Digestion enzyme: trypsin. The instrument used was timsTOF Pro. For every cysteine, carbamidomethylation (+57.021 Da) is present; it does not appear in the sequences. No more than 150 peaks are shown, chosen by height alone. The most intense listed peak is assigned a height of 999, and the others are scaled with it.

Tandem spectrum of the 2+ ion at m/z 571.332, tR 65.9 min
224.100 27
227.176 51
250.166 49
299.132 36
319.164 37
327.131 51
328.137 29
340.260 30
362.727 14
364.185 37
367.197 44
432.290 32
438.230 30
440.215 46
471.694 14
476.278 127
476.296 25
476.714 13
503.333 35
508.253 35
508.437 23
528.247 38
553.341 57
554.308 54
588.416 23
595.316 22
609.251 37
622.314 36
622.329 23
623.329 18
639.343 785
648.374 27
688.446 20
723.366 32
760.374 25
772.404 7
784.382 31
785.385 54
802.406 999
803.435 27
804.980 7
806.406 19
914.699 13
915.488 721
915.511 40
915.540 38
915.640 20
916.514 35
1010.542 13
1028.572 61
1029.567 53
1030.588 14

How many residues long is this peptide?
Peptide length = 9 residues.

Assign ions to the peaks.
227.176	b2
327.131	int(YY)
340.260	b3
364.185	int(YIS)
440.215	int(IYY)
476.278	y4
622.314	y5-NH3
639.343	y5
648.374	b5-H2O
785.385	y6-NH3
802.406	y6
915.488	y7
1028.572	y8
1029.567	y8 13C

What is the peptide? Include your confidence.
- LLIYYISTR [99%]

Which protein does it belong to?
Ig-like domain-containing protein (A0A8C9XX51, Sander lucioperca), residues 84 to 92; it is shared, with other genes numbering 4.

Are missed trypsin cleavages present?
No missed cleavages.